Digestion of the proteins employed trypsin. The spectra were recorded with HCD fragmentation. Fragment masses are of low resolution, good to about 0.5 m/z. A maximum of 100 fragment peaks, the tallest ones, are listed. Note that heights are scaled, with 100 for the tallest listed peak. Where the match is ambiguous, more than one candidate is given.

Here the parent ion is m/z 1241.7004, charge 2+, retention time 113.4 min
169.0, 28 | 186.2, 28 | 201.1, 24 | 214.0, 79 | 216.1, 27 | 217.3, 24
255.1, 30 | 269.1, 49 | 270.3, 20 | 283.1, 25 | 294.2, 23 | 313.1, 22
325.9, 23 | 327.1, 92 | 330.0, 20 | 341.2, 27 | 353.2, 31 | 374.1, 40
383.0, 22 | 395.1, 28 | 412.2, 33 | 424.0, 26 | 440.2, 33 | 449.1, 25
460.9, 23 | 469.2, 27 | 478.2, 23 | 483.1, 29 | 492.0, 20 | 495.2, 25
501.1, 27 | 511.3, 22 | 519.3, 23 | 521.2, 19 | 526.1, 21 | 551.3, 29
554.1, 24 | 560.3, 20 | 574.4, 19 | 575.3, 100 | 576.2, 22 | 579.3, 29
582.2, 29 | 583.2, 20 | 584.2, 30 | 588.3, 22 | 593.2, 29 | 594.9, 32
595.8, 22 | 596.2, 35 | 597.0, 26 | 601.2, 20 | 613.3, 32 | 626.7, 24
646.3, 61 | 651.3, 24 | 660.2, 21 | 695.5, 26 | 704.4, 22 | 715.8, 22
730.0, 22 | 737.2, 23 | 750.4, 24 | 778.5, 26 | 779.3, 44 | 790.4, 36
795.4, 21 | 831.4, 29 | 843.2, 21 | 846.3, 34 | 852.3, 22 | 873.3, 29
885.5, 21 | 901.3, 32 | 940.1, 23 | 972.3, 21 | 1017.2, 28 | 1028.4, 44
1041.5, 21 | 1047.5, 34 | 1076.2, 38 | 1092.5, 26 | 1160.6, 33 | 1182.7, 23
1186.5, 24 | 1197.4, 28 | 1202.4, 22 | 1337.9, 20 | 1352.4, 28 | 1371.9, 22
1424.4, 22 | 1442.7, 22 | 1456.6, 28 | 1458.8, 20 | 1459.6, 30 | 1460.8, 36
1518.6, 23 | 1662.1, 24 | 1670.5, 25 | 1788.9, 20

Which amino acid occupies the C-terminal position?
Lysine [K].

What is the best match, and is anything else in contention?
{"VNLLAALTNIDLALEQGSAPALFK": 0.99}

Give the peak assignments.
294.2,y2
478.2,y4
575.3,y5
646.3,y6
790.4,y8
1047.5,y10
1160.6,y11
1459.6,y14
214.0,b2
327.1,b3
440.2,b4
511.3,b5
582.2,b6
695.5,b7
1442.7,y14-NH3
576.2,y5 isotope

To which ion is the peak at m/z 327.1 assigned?
The signal at m/z 327.1 corresponds to b3, namely the first 3 residues (VNL), charge 1+.

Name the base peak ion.
m/z 575.3 corresponds to y5, i.e. the last 5 residues (PALFK), charge 1+.

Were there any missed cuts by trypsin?
Zero missed sites.